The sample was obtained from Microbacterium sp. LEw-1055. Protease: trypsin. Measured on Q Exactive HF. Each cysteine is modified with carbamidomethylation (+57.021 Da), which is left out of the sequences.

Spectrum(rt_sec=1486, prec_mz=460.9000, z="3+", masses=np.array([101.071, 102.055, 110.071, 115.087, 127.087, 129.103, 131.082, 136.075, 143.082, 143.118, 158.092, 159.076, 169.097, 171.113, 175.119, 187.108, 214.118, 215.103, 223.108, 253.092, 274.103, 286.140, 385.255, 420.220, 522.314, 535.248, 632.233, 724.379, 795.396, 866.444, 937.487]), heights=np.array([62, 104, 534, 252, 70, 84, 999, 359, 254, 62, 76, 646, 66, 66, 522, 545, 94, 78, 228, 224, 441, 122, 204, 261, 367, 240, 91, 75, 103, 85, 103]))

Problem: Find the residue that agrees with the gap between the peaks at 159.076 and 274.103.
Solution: The difference is 115.027, which corresponds to aspartate (D), residue mass 115.027.

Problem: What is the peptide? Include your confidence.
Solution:
- SADVAAAASDHPIR 0.99

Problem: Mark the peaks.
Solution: imm H 110.071; int(AA-28) 115.087; a2 131.082; int(AA) 143.082; int(VA-28) 143.118; y1-17 158.092; b2 159.076; int(VA) 171.113; y1 175.119; int(DV-28) 187.108; int(AAA) 214.118; int(DV) 215.103; int(DH) 253.092; b3 274.103; int(ADV) 286.140; y3 385.255; y4 522.314; y6 724.379; y8 866.444; y9 937.487

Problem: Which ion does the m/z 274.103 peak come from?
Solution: The peak at m/z 274.103 belongs to b3, i.e. the first 3 residues (SAD), charge 1+.